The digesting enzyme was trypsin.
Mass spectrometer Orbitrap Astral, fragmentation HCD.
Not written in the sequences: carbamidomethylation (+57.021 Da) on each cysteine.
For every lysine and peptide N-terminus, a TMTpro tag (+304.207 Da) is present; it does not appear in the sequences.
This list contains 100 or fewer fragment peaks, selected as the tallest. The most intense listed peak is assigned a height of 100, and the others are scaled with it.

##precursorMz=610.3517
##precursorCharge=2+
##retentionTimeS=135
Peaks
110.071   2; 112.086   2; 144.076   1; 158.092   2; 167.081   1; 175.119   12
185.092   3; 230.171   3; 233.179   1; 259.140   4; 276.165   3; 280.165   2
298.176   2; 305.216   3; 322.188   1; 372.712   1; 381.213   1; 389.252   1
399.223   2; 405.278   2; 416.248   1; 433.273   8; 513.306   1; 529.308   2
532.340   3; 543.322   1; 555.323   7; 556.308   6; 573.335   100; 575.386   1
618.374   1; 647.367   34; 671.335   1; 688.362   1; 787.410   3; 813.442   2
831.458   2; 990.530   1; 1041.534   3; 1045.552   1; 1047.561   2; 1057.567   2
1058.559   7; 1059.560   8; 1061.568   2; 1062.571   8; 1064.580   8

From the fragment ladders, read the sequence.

Precursor m/z 610.3517, charge 2+, neutral mass 1218.689 Da.

y ladder (C-terminus first), start = water + proton (19.018):
y1 175.119: +156.101 = R
y2 276.165: +101.046 = T
y3 389.252: +113.087 = L/I
y5 573.335: +184.083 = a mass that would fit P + S
y6 688.362: +115.027 = D
Remaining mass between the last y ion and MH+: 531.33 = a mass that would fit A + R, or L/I + N, or Q + V, after taking off the terminal +304.21

Start at 1.007 (a proton) and follow the b series from the N-terminus:
b1 433.273: +432.266 = Q with the terminal +304.21
b2 532.340: +99.067 = V
b3 647.367: +115.027 = D
b5 831.458: +184.091 = a mass that would fit P + S
Subtract the last b ion from the whole peptide (MH+, less water): 370.23 = an open gap

From these steps alone: QVD[184.091 Da]LTR. Leu and Ile weigh the same, so both are written L.

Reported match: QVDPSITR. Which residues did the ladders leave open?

184.091 = PS (calculated 184.085)
Calculated mass 1218.689 Da; observed 1218.689 Da.

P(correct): 98%
Fragment assignments:
- 112.086: immonium R-NH3
- 158.092: y1-NH3
- 167.081: int. PS-H2O
- 175.119: y1
- 185.092: int. PS
- 259.140: y2-NH3
- 276.165: y2
- 280.165: int. PSI-H2O
- 298.176: int. PSI
- 305.216: tag ion
- 389.252: y3
- 399.223: int. PSIT
- 405.278: a1
- 433.273: b1
- 532.340: b2
- 555.323: y5-H2O
- 556.308: y5-NH3
- 573.335: y5
- 647.367: b3
- 671.335: y6-NH3
- 688.362: y6
- 813.442: b5-H2O
- 831.458: b5